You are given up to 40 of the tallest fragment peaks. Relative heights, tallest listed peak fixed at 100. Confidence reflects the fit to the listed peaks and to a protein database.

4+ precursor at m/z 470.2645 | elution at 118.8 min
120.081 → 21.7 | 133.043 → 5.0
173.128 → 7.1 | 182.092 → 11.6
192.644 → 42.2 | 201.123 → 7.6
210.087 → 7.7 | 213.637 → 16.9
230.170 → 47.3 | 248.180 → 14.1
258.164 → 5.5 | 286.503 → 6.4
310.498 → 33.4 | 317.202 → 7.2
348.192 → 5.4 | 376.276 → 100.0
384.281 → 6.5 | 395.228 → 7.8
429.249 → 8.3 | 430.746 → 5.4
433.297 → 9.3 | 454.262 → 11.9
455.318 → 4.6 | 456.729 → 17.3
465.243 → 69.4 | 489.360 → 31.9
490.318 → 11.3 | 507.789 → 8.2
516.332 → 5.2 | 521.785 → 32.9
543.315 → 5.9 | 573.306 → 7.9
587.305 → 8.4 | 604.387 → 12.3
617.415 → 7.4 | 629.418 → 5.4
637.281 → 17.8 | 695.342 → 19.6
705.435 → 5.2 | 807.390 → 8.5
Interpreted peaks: 120.081 -> immonium F; 230.170 -> intact tag; 310.498 -> b6+++; 317.202 -> b1; 348.192 -> b7+++; 376.276 -> y1; 454.262 -> b2; 456.729 -> b6-NH3++; 465.243 -> b6++; 489.360 -> y2; 521.785 -> b7++; 587.305 -> b8++; 604.387 -> y3; 695.342 -> b10++; 705.435 -> y4
Proposed peptides:
1. [+229.1629]-SHFGRDLMTDLK[+229.1629]: 0.99
Mods: a TMT 6/10/11-plex tag on the N-terminus and a TMT 6/10/11-plex tag on K12
Monoisotopic mass: 1877.0235 Da
Intensity explained: 64%
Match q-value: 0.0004
Species: Homo sapiens
Stretches of unproven order: F3-D6

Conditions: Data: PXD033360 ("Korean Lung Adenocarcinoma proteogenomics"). Origin (species): Homo sapiens. Conditions of this sample: material: lung tissue; clinical group: never-smoker lung adenocarcinoma without EGFR or ALK alteration; extract: tryptic peptides, high-pH reversed-phase fraction, global proteome; fraction: 6. Digestion was done with trypsin. Acquired on Q Exactive with HCD.